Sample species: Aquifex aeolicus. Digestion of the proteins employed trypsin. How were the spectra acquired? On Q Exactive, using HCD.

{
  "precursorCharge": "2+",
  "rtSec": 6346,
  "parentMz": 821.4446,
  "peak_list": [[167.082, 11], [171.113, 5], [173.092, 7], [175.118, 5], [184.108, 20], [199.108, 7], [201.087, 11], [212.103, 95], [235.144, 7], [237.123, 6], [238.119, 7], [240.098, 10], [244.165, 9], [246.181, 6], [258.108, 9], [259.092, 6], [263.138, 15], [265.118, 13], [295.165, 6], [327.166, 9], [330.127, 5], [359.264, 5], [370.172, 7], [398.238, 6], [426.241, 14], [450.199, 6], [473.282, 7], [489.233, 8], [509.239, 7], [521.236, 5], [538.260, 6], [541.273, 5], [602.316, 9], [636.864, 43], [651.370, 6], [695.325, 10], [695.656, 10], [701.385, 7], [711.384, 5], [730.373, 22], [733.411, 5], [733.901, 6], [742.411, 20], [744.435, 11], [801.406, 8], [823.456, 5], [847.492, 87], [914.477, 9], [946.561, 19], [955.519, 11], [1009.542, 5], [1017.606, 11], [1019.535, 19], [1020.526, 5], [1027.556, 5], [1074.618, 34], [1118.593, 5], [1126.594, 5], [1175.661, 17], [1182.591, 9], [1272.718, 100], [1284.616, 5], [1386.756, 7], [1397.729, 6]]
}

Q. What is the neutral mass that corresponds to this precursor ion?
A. The calculation (m/z − 1.00728) × 2 returns 1640.875 Da.

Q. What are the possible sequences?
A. ASPNPTGAVPVYEIVK
Assignment confidence: very strong, 99%

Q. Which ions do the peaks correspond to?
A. 1272.72: y12 | 212.10: internal PN | 847.49: y7 | 636.86: y12++ | 1074.62: y10 | 184.11: internal PN-CO | 742.41: y14++ | 946.56: y8 | 1175.66: y11 | 263.14: internal VY | 1017.61: y9 | 602.32: internal PVYEI | 327.17: internal PTGA | 489.23: internal PVYE | 701.39: internal PVYEIV | 235.14: internal VY-CO | 1386.76: y13 | 199.11: internal PT | 238.12: b3-H2O | 370.17: b4 | 651.37: y5 | 450.20: b5-NH3 | 538.26: internal PNPTGA | 733.90: y14-NH3++ | 246.18: y2 | 171.11: internal AV | 733.41: y6-NH3 | 359.26: y3
Probably mixed in: AEEEYGAM(ox)SAIAGAVR (2+, m/z 820.88): 175.12: y1 | 201.09: b2 | 330.13: b3 | 473.28: y5 | 744.44: y8 | 1019.54: y11 | 1182.59: y12